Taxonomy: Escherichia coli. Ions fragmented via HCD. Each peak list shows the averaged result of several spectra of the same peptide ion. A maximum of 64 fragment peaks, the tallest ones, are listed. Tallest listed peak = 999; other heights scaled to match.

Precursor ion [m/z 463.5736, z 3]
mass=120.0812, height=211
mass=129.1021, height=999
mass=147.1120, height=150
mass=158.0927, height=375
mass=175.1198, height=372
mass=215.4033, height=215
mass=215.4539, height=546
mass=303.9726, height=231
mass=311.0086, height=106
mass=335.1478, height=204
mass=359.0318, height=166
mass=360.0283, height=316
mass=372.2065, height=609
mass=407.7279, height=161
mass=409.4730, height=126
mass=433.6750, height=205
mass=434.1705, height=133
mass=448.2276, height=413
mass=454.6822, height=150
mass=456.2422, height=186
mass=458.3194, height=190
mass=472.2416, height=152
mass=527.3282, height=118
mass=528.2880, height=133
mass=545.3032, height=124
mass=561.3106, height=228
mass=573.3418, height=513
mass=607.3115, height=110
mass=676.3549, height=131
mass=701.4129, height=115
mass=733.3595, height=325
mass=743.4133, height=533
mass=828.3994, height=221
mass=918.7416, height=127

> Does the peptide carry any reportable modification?
Yes - carbamidomethylation on C12.

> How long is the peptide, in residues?
The peptide is 13 residues long.

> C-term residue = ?
The residue is arginine (R).

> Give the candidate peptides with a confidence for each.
{"SVRGGAQGDLLC[+57.0215]R": "very high, 99%"}

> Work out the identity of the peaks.
158.0927: y1-NH3
175.1198: y1
335.1478: y2
448.2276: y3
528.2880: b6
561.3106: y4
676.3549: y5
733.3595: y6
828.3994: b9

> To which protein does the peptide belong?
Chaperone protein DnaJ (dnaJ, P08622), residues 312 to 324.

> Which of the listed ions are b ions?
b6 and b9.

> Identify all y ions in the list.
y1, y2, y3, y4, y5 and y6.

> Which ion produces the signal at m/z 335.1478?
The peak at m/z 335.1478 is y2: the last 2 residues (CR), charge 1+.